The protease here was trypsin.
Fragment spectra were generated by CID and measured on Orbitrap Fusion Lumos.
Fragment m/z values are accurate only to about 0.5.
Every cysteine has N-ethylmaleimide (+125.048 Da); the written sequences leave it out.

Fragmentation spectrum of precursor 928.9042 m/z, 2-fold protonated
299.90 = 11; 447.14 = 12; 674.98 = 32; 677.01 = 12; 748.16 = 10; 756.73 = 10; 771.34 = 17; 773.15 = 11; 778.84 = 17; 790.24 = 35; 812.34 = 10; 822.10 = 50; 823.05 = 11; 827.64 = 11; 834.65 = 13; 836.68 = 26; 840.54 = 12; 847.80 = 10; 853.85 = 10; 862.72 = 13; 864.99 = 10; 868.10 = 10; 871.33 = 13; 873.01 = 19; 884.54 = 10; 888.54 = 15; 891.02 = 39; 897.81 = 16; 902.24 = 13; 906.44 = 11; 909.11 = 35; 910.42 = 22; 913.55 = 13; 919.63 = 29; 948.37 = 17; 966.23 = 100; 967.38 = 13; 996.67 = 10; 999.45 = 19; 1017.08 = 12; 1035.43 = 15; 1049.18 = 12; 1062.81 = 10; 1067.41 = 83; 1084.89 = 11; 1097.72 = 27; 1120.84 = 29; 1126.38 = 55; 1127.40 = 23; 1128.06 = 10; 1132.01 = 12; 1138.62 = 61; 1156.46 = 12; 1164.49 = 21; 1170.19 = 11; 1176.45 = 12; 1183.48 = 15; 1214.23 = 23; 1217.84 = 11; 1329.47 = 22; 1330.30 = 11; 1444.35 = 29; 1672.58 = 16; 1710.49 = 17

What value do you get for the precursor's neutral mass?
Result 1855.794 Da; calc: (m/z − 1.00728) × 2.

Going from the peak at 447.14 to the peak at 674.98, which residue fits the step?
A gap of 227.84 fits cysteine (C) with N-ethylmaleimide, residue mass 228.06.

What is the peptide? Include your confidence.
AIDLDDFTGSFCDQGK
Match confidence: confident, 99%
Close rivals: none

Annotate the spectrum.
299.90,b3
447.14,y4
674.98,y5
790.24,b7
822.10,y6
823.05,y6 isotope
836.68,y14^2
891.02,b8
909.11,y7
919.63,parent-H2O^2
948.37,b9
966.23,y8
967.38,y8 isotope
1035.43,b10
1049.18,y9-H2O
1067.41,y9
1214.23,y10
1329.47,y11
1330.30,y11 isotope
1444.35,y12
1672.58,y14
1710.49,b15

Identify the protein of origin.
Acidic mammalian chitinase (Chia, Q91XA9), residues 361 to 376.

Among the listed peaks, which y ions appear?
y4, y5, y6, y7, y8, y9, y10, y11, y12 and y14.

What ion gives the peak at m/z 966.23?
What appears at m/z 966.23 is y8, namely the last 8 residues (GSFCDQGK), charge 1+.